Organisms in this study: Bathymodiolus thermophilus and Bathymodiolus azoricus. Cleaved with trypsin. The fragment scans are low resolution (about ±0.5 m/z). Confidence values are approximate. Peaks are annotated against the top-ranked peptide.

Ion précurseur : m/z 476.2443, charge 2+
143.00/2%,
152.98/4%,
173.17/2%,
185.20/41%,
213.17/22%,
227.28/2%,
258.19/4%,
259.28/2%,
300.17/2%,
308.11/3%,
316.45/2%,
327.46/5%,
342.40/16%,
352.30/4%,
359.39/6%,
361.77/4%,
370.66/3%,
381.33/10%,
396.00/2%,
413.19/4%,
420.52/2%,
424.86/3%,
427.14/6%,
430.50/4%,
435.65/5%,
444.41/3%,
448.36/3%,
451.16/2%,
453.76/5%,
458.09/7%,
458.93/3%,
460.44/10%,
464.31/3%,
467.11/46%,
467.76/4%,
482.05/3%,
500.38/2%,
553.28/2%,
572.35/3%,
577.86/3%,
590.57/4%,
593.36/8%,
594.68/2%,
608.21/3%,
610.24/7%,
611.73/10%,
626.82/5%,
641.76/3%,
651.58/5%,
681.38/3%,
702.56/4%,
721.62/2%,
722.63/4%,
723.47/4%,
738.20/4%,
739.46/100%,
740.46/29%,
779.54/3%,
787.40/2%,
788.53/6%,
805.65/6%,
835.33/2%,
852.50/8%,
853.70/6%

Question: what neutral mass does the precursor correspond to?
That works out to 950.474 Da: (m/z − 1.00728) × 2.

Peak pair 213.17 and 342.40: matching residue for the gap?
Gap of 129.23 observed, consistent with residue mass 129.04 for glutamate (E).

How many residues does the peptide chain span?
Number of residues: 8.

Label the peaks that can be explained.
381.33: y3 +SM[+15.9949]K, 739.46: y6 +EQT, 852.50: y7 +I, 213.17: b2 +VI, 342.40: b3 +E, 464.31: y4-H2O, 593.36: y5-NH3, 787.40: b7-H2O, 788.53: b7-NH3, 185.20: a2, 467.11: precursor-H2O(2+), 740.46: y6 isotope

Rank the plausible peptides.
VIEQTSM[+15.9949]K
Est. probability: 99%